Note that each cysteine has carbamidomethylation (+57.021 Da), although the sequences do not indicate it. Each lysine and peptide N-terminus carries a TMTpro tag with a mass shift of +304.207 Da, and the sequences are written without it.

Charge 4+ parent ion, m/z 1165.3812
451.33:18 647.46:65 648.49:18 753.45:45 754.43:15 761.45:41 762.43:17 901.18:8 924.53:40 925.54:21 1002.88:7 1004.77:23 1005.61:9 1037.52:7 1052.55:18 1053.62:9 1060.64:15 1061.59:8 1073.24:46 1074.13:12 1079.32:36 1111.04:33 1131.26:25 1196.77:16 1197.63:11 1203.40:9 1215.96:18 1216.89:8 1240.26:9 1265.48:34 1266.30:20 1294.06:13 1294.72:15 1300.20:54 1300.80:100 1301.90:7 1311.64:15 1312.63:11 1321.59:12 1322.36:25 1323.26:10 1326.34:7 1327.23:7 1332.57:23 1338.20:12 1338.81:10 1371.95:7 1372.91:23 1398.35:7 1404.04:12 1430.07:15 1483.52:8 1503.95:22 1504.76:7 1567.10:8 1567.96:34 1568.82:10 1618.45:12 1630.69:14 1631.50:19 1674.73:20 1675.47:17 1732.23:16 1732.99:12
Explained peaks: 451.33 = y1+; 647.46 = y3+; 648.49 = y3+ isotope; 753.45 = b4+; 754.43 = b4+ isotope; 761.45 = y4+; 762.43 = y4+ isotope; 901.18 = y13++; 924.53 = y5+; 925.54 = y5+ isotope; 1004.77 = b16++; 1052.55 = y6+; 1053.62 = y6+ isotope; 1060.64 = b7+; 1061.59 = b7+ isotope; 1196.77 = y8+; 1197.63 = y8+ isotope; 1215.96 = b20++; 1265.48 = b21++; 1294.72 = y9-NH3+; 1311.64 = y9+; 1312.63 = y9+ isotope; 1321.59 = b22++; 1326.34 = y21++; 1430.07 = b24++ or y23++; 1674.73 = b28++; 1732.23 = b29++
Possible sequences:
1. STFLPPLPTSVQNLAHPPEVVLTDFQTLDGSQYNPVK (90%)
Modifications: only the fixed ones
Formula: C201[13C]14H335N47[15N]4O63
Monoisotopic mass: 4657.4929 Da
Matched intensity: 44%
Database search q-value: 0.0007
From protein: Bifunctional coenzyme A synthase (COASY, Q13057)
Residues: 94-130
Precursor neutral mass: 4657.496 Da

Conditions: organism=Homo sapiens. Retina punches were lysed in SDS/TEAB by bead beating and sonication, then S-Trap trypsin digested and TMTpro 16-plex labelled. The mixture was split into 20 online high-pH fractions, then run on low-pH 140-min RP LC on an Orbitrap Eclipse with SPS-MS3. The sample: material: retina (macular punch inferior to fovea); mixed in multiplex: post-mortem interval 12 h and 18 h, 7 donors; fraction: high pH fraction 31% acetonitrile. The enzyme used for digestion was trypsin. Fragmentation: CID; instrument: Orbitrap Eclipse. Fragment masses are of low resolution, good to about 0.5 m/z.